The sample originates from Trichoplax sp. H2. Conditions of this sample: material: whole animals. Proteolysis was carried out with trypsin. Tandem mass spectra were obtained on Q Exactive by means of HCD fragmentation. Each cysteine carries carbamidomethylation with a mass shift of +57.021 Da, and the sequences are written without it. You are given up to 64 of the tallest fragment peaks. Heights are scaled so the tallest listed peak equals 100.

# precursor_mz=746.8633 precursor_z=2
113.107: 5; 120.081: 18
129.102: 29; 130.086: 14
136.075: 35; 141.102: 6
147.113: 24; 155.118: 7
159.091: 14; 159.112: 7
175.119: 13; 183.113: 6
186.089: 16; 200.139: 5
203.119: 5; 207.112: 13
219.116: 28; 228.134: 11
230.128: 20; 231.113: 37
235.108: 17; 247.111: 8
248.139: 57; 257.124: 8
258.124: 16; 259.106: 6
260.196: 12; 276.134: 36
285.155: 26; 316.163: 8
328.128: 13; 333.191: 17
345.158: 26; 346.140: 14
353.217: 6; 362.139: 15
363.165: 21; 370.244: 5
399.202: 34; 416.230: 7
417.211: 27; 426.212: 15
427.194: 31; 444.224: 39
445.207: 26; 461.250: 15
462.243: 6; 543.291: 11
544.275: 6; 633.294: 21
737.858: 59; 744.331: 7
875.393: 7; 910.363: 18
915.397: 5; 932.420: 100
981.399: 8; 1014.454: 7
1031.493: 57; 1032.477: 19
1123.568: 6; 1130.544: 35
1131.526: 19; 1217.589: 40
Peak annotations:
120.081  imm F
129.102  y1-H2O
130.086  y1-NH3
147.113  y1
159.091  imm W
186.089  int. QG
207.112  int. FS-CO
235.108  int. FS
248.139  a2
258.124  b2-H2O
259.106  b2-NH3
276.134  b2
316.163  y2-NH3
333.191  y2
345.158  b3-H2O
346.140  b3-NH3
363.165  b3
444.224  b4-H2O
445.207  b4-NH3
461.250  y3
462.243  b4
543.291  b5-H2O
544.275  b5-NH3
633.294  y5
737.858  parent-H2O(2+)
744.331  y6-NH3
875.393  y7
915.397  y8-NH3
932.420  y8
1014.454  b10-H2O
1031.493  y9
1032.477  b10
1130.544  y10
1217.589  y11
Rank 1: QFSVVGNQGDQWK, probability 99%
Error: +0.9 ppm